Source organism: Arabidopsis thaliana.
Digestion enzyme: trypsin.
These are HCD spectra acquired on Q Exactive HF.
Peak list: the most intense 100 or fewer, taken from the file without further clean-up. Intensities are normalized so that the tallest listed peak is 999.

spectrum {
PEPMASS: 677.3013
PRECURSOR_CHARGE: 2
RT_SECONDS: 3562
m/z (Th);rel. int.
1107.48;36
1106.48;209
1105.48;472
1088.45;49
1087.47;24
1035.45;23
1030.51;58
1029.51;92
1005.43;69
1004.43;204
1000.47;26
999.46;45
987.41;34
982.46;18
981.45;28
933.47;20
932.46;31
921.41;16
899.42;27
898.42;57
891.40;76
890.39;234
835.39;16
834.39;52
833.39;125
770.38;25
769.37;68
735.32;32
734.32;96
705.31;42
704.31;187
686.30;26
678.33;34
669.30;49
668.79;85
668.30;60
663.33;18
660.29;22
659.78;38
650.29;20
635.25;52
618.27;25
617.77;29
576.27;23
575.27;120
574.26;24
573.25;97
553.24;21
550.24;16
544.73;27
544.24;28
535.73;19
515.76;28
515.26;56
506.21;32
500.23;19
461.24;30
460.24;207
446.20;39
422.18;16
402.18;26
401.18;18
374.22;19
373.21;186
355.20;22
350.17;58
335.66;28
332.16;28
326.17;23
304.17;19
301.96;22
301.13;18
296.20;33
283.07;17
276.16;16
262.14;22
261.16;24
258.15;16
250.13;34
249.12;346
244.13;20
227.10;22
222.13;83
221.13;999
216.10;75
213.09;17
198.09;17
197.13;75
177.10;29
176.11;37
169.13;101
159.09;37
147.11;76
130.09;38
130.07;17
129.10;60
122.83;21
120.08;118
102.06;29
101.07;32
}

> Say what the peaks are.
221.13: a2+; 1105.48: y9+; 249.12: b2+; 890.39: y7+; 1106.48: y9+ iso1; 460.24: y4+; 1004.43: y8+; 704.31: y6+; 373.21: y3+; 575.27: y5+; 120.08: imm F; 668.79: precursor-NH3++; 222.13: a2+ iso1; 891.40: y7+ iso1; 147.11: y1+; 216.10: internal-TN; 1005.43: y8+ iso1; 129.10: y1-H2O+; 668.30: precursor-H2O++; 350.17: b3+; 669.30: precursor-NH3++ iso1; 1088.45: y9-NH3+; 705.31: y6+ iso1; 446.20: b4-H2O+; 130.09: y1-NH3+; 159.09: imm W; 1107.48: y9+ iso2; 250.13: b2+ iso1; 987.41: y8-NH3+; 461.24: y4+ iso1; 617.77: y10-H2O++; 102.06: imm E; 544.24: y9-H2O++; 332.16: b3-H2O+; 544.73: y9-NH3++; 402.18: internal-TNW; 686.30: y6-H2O+; 618.27: y10-H2O++ iso1; 1087.47: y9-H2O+; 576.27: y5+ iso1; 355.20: y3-H2O+; 227.10: internal-PE; 553.24: y9++; 650.29: b5+; 374.22: y3+ iso1; 301.13: internal-NW; 198.09: internal-TN-H2O; 258.15: y2-H2O+; 276.16: y2+

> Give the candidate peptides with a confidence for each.
TFTNWEDSPEK (confidence 0.99)